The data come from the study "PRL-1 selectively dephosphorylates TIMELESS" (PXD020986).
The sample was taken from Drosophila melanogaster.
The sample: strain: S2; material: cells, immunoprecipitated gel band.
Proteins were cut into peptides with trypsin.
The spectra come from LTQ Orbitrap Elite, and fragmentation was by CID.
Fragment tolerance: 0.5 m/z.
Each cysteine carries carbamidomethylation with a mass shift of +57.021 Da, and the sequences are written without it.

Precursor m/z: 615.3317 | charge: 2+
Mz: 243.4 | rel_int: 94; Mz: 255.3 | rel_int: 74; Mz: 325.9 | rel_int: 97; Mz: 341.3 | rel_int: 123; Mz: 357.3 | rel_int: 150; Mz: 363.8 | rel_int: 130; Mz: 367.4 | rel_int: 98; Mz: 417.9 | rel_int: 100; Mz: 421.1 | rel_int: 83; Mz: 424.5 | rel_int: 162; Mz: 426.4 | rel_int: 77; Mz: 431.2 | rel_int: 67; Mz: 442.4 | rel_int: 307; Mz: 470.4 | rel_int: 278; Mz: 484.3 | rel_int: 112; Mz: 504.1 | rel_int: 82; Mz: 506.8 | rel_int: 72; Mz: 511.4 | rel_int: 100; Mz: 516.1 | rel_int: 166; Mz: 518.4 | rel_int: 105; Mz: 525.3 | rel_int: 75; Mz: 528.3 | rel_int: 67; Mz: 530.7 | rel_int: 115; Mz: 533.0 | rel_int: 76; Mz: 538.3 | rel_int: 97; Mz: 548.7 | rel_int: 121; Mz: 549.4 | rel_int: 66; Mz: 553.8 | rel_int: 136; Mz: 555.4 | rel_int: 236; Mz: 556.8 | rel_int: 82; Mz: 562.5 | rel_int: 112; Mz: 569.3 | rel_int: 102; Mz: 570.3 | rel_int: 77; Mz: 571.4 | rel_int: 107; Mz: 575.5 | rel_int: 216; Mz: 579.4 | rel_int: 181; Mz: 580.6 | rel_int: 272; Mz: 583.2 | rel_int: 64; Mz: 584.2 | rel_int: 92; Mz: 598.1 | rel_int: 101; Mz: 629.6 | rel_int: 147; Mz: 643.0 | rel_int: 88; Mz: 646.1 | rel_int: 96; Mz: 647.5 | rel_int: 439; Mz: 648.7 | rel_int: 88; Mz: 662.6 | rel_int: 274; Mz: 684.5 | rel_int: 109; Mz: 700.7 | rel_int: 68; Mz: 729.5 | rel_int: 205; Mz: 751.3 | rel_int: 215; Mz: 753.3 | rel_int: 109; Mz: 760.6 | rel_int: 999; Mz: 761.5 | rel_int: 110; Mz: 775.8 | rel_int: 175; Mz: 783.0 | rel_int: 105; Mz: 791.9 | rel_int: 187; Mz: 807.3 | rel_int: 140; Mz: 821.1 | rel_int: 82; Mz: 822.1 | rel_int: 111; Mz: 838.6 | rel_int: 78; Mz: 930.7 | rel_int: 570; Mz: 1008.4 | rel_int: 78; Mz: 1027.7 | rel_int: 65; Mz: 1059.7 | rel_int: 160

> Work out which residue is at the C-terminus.
The residue is lysine (K).

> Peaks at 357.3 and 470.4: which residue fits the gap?
Observed 113.1, residue mass 113.1, matched to leucine or isoleucine (L/I).

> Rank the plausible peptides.
GLEGIIEEIEK
Conf.: very high, 99%

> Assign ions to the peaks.
357.3,b4
442.4,a5
470.4,b5
518.4,y4
555.4,a6
647.5,y5
648.7,y5 isotope
684.5,a7
760.6,y6
761.5,y6 isotope
930.7,y8
1059.7,y9